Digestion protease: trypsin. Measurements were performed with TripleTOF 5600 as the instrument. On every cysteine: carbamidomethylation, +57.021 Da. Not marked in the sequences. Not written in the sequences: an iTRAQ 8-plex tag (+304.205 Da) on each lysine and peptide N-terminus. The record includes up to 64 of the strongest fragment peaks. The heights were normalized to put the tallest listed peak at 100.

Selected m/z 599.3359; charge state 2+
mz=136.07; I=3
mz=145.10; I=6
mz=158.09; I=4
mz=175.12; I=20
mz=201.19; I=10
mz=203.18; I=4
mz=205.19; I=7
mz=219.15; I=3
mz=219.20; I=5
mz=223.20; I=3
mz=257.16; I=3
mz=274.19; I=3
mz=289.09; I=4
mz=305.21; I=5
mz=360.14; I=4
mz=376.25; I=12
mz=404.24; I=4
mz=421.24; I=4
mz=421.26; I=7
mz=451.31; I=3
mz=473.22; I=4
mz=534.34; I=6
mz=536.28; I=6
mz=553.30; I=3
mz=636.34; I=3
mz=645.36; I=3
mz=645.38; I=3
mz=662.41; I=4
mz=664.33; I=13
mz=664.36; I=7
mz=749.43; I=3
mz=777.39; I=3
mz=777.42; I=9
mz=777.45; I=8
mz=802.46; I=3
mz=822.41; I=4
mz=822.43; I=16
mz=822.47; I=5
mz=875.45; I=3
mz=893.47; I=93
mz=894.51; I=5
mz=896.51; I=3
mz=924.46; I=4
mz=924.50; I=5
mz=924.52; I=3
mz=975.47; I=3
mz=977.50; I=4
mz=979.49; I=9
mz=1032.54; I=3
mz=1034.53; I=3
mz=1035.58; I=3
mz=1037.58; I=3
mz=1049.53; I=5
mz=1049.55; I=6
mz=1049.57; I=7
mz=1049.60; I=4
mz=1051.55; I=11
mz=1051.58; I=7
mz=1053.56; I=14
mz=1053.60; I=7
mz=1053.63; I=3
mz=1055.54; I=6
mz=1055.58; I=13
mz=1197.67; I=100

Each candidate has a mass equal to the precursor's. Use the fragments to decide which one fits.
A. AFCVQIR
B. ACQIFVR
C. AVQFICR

B = ACQIFVR. The b and y ion matches total 3 for A, 11 for B and 3 for C.

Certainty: high, 99%
Fragment matches:
- parent, 1197.67
- y1, 175.12
- y6, 822.43
- b3, 664.33
- b1, 376.25
- b4, 777.42
- y3, 421.26
- y4, 534.34
- b2, 536.28
- b5, 924.50
- y3-NH3, 404.24
- y5, 662.41
- y1-NH3, 158.09
- a3, 636.34
- y2-NH3, 257.16
- a5, 896.51
- a4, 749.43
- y5-NH3, 645.36
- y2, 274.19